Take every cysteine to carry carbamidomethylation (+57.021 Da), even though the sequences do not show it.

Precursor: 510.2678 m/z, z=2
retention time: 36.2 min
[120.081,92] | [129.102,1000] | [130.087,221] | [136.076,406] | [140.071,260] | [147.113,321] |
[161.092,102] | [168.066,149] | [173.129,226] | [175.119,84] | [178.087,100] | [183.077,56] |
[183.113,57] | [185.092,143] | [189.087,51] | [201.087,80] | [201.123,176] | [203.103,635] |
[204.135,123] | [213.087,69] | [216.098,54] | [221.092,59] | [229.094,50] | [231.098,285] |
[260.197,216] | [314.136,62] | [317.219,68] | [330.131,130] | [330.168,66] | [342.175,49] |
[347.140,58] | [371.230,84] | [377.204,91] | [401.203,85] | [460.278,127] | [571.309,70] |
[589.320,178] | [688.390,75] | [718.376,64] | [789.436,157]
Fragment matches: {"y1-18": 129.102, "y1-17": 130.087, "y1": 147.113, "a2": 203.103, "b2-18": 213.087, "b2": 231.098, "y2": 260.197, "b3-18": 314.136, "EAE internal": 330.131, "ETV internal": 330.168, "y3-18": 371.230, "TVEA internal": 401.203, "y4": 460.278, "y5-18": 571.309, "y5": 589.320, "y6": 688.390, "y7": 789.436}
Likeliest peptide: TETVEAELK
Match confidence: 99%
Alternative assignments: nothing close
Mods: none; Elemental formula: C43H74N10O18; Monoisotopic mass: 1018.5183 Da; Error: +2.7 ppm; Backbone bonds with an ion: 6 of 8; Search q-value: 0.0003; Source protein: Flagellar motor switch protein FliG (fliG, F7IVH0); Species: Treponema denticola; Observed mass: 1018.521 Da; Order not fixed by the main ion series: T1-E2, A6-E7

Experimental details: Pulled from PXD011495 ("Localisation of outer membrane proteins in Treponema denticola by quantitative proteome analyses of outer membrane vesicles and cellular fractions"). Sample species: Treponema denticola ATCC 35405. Recorded for this sample: strain: ATCC 35405. The digest was prepared with trypsin. Tandem mass spectra were obtained on Q Exactive by means of HCD fragmentation.